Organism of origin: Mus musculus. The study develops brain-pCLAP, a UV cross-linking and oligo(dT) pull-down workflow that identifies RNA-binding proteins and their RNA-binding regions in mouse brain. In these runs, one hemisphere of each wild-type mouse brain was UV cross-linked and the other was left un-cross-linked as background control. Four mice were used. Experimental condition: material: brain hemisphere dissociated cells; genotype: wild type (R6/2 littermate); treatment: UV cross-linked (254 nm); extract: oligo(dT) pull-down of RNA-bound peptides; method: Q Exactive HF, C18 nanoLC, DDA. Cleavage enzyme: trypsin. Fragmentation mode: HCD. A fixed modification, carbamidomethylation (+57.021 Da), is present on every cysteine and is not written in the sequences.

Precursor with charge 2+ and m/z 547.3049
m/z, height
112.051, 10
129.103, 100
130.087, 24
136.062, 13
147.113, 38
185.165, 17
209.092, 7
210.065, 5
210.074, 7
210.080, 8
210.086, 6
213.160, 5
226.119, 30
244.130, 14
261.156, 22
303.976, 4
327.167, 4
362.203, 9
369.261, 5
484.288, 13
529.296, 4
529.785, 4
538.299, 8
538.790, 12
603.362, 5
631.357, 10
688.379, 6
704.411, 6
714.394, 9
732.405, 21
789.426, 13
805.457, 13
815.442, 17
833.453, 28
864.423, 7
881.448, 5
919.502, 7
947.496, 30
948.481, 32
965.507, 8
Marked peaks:
147.11 → y1
261.16 → y2
362.20 → y3
881.45 → y7
213.16 → b2
369.26 → b3
484.29 → b4
631.36 → b5
732.41 → b6
833.45 → b7
947.50 → b8
129.10 → y1-H2O
130.09 → y1-NH3
244.13 → y2-NH3
864.42 → y7-NH3
714.39 → b6-H2O
815.44 → b7-H2O
185.17 → a2
603.36 → a5
704.41 → a6
805.46 → a7
919.50 → a8
538.30 → prec-H2O 2+
538.79 → prec-NH3 2+
Shortlist: {"VIRDFTTNK": "confident"}
PTMs: none
Theoretical neutral mass: 1092.5928 Da
Mass error: +2.3 ppm
Cleavages seen: 7 of 8
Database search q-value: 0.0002
Protein match: ELAV-like protein 3 (Elavl3, Q60900)
Location: 315-323
Taxon: Mus musculus
Measured neutral mass: 1092.595 Da